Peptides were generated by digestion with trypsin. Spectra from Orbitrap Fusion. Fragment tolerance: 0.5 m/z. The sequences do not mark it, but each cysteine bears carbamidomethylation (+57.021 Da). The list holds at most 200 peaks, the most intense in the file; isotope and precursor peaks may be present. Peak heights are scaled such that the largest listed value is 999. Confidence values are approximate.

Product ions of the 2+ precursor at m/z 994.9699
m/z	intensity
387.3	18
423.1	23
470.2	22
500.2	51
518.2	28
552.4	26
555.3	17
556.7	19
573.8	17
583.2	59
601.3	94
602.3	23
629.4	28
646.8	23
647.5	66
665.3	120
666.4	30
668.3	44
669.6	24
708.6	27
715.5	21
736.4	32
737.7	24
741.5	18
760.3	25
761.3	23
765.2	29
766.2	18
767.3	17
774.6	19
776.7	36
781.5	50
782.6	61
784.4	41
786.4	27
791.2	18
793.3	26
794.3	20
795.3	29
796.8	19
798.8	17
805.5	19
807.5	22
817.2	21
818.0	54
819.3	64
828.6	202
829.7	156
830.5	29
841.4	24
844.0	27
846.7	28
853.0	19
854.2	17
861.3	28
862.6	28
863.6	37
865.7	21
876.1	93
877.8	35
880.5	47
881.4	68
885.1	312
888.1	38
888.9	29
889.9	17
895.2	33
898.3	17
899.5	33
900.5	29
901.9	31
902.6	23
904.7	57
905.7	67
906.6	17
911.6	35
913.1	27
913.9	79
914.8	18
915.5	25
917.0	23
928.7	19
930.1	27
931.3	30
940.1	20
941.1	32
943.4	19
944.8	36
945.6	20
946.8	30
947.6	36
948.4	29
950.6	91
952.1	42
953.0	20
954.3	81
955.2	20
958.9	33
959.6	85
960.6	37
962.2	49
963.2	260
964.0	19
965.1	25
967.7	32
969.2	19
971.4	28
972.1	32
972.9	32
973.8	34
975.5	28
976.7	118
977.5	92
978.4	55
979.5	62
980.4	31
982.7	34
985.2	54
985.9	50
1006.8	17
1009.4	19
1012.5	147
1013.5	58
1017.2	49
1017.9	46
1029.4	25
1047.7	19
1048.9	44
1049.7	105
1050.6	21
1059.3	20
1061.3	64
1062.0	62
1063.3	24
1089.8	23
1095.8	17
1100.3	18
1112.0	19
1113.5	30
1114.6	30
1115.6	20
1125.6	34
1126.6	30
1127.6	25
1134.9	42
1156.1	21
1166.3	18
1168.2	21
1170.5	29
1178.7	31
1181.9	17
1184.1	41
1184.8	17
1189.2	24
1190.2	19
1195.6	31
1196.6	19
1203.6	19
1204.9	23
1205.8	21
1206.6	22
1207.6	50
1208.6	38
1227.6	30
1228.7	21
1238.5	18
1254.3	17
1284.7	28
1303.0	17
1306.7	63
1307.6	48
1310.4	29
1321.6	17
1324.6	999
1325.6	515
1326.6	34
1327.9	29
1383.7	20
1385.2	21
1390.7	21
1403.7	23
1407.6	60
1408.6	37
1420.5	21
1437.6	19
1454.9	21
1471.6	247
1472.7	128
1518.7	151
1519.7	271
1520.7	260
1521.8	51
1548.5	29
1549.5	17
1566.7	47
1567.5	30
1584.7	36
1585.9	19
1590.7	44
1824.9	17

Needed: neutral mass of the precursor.
Multiplying (m/z − 1.00728) by 2 gives a neutral mass of 1987.925 Da.

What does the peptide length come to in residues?
Peptide length = 18 residues.

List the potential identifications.
YGPSLM(ox)PGGTPEAYEYIK (prob. 0.99)

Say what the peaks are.
y3 423.1
b5-18 500.2
b5 518.2
y4 552.4
b6 665.3
b6 isotope 666.4
y6 786.4
b8 819.3
y16-18^2+ 876.1
y16^2+ 885.1
y7 915.5
y8 1012.5
y8 isotope 1013.5
y9 1113.5
y10 1170.5
y11 1227.6
y11 isotope 1228.7
y12 1324.6
y12 isotope 1325.6
b14 1437.6
y13 1471.6
y13 isotope 1472.7
y14 1584.7
y14 isotope 1585.9

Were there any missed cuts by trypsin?
None present.

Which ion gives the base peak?
It is y12 at m/z 1324.6: the last 12 residues (PGGTPEAYEYIK), charge 1+.

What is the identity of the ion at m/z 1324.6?
The peak at m/z 1324.6 comes from y12, that is, the last 12 residues (PGGTPEAYEYIK), charge 1+.